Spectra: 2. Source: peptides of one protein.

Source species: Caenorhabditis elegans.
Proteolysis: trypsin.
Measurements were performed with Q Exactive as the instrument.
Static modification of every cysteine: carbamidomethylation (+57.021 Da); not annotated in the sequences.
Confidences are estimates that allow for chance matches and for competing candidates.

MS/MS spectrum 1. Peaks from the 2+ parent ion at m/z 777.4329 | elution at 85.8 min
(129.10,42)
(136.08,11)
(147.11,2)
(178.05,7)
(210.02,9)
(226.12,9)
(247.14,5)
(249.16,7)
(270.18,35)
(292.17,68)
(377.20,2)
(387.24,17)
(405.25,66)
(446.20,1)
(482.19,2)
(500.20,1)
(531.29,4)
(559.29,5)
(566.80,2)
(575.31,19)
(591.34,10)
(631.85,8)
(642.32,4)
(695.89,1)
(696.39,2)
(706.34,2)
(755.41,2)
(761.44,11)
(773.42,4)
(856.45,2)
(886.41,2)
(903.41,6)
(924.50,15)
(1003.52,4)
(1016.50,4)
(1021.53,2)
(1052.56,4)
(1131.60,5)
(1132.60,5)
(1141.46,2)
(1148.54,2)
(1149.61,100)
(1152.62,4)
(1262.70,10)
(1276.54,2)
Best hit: YKIPQYGITLTEK (99%)
Peak labels: 129.10 [y1-H2O]; 136.08 [Imm-Y]; 147.11 [y1]; 226.12 [int(PQ)]; 292.17 [b2]; 377.20 [y3]; 387.24 [b3-H2O]; 405.25 [b3]; 446.20 [int(PQYG)]; 559.29 [int(PQYGI)]; 566.80 [y10-NH3^2+]; 575.31 [y10^2+]; 591.34 [y5]; 631.85 [y11^2+]; 695.89 [y12^2+]; 696.39 [y12^2+ M+1]; 761.44 [y7]; 924.50 [y8]; 1052.56 [y9]; 1131.60 [y10-H2O]; 1132.60 [y10-H2O M+1]; 1149.61 [y10]; 1262.70 [y11]

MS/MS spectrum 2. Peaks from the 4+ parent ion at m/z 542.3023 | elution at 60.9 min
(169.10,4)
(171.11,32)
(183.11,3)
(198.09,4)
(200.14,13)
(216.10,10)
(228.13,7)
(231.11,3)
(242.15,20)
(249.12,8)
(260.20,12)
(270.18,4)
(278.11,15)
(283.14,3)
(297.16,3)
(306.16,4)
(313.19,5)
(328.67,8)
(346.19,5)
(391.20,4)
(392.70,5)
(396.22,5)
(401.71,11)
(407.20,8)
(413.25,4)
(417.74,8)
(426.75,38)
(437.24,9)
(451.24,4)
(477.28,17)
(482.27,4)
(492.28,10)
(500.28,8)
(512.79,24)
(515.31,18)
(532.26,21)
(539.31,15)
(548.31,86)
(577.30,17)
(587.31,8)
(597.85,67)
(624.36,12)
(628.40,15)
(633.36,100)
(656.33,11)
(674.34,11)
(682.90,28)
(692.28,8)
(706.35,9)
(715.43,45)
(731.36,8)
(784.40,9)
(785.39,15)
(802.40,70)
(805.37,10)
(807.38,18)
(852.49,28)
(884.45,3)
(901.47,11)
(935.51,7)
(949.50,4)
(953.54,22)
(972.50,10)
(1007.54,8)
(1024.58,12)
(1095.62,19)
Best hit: AKVNSSSQVAVAATHSLSPALK (99%)
Peak labels: 169.10 [int(PA)]; 171.11 [int(VA)]; 183.11 [b2-NH3]; 198.09 [int(SQ-H2O)]; 200.14 [b2]; 216.10 [int(SQ)]; 228.13 [int(QV)]; 242.15 [int(AVA)]; 260.20 [y2]; 270.18 [int(VAV)]; 313.19 [int(AVAA)]; 328.67 [b7-H2O^2+]; 392.70 [b8-H2O^2+]; 396.22 [b4-NH3]; 401.71 [b8^2+]; 413.25 [b4]; 417.74 [y8-H2O^2+]; 426.75 [y8^2+]; 451.24 [b9^2+]; 477.28 [y9^2+]; 482.27 [b5-H2O]; 500.28 [b5]; 512.79 [y10^2+]; 515.31 [y5]; 539.31 [y11-H2O^2+]; 548.31 [y11^2+]; 587.31 [b6]; 597.85 [y12^2+]; 624.36 [y13-H2O^2+]; 628.40 [y6]; 633.36 [y13^2+]; 656.33 [b7-H2O]; 674.34 [b7]; 682.90 [y14^2+]; 715.43 [y7]; 784.40 [b8-H2O]; 785.39 [b8-NH3]; 802.40 [b8]; 852.49 [y8]; 884.45 [b9-NH3]; 901.47 [b9]; 953.54 [y9]; 972.50 [b10]; 1024.58 [y10]; 1095.62 [y11]

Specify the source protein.
Probable voltage-dependent anion-selective channel (vdac-1, Q21752).

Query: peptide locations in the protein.
YKIPQYGITLTEK (63-75), AKVNSSSQVAVAATHSLSPALK (235-256).

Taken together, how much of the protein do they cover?
They cover 12% of the protein, 35 of its 283 residues.